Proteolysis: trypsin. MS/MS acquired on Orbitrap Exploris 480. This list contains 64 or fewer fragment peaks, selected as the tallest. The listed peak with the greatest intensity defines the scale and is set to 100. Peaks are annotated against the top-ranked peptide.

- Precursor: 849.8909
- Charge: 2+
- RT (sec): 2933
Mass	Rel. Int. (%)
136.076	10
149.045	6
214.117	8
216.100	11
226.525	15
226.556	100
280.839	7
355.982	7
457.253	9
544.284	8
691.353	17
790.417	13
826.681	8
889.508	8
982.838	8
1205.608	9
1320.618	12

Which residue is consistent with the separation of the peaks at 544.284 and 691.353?
Difference 147.069, in line with phenylalanine (F) (residue mass 147.068).

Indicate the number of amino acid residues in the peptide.
Length: 15 residues.

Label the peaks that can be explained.
457.253 = y4 | 544.284 = y5 | 691.353 = y6 | 790.417 = y7 | 1320.618 = y12 | 216.100 = b2 | 136.076 = imm(Y)

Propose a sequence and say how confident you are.
NTYDSDNVVFSPQGR (99%)

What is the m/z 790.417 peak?
The signal at m/z 790.417 is annotated y7: the last 7 residues (VFSPQGR), charge 1+.